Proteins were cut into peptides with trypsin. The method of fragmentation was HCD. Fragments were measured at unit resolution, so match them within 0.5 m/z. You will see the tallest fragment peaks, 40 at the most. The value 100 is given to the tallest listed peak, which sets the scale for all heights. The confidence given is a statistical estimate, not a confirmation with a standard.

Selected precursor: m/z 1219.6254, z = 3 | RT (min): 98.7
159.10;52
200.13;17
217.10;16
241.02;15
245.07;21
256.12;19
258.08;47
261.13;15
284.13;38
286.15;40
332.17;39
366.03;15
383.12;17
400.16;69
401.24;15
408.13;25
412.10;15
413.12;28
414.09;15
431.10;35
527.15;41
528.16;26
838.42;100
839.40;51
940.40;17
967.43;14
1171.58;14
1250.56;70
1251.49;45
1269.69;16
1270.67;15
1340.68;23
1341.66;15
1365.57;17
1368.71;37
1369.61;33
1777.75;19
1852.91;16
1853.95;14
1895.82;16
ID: WVNLPEETLLRPAYVVPWQDPWEPFYVAGGK
Confidence: high
Modified residues: none | Monoisotopic mass: 3655.8504 Da | Precursor mass error: +1.1 ppm | Explained intensity: 57% | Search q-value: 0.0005 | Neutral mass: 3655.854 Da | Order not fixed by the main ion series: W1-V2, L4-Q19, P21-W22, P24-Y26, G29-K31
Assigned peaks: 159.10 is imm(W) | 258.08 is a2 | 261.13 is y3 | 286.15 is b2 | 332.17 is y4 | 383.12 is b3-NH3 | 400.16 is b3 | 401.24 is b3 isotope | 413.12 is y5-H2O | 431.10 is y5 | 838.42 is y8 | 839.40 is y8 isotope | 967.43 is y9 | 1250.56 is y11 | 1251.49 is y11 isotope | 1365.57 is y12